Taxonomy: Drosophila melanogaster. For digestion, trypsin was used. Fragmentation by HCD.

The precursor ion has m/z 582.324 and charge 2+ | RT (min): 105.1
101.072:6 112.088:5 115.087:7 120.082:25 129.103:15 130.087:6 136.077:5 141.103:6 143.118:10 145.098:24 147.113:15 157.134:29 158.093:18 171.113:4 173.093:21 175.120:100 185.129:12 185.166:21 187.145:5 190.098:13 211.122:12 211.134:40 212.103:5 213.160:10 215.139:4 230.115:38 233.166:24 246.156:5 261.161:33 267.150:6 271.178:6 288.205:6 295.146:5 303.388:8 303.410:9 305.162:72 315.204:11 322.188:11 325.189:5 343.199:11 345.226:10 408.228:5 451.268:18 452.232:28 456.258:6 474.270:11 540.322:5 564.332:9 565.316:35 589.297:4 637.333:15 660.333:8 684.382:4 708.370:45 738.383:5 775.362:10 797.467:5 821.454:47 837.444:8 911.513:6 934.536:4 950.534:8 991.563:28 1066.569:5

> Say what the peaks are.
175.12	y1 +R
288.21	y2 +L
451.27	y3 +Y
637.33	y5 +AD
708.37	y6 +A
821.45	y7 +I
934.54	y8 +L
991.56	y9 +G
173.09	b2 +TA
230.12	b3 +G
343.20	b4 +L
158.09	y1-NH3
271.18	y2-NH3
212.10	b3-H2O
325.19	b4-H2O
145.10	a2
315.20	a4
112.09	imm. R-NH3
136.08	imm. Y

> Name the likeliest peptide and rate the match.
#1 TAGLIAADYLR (high)

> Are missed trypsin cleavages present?
Missed cleavages: none.

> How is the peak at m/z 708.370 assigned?
m/z 708.370 is due to y6, that is, the last 6 residues (AADYLR), charge 1+.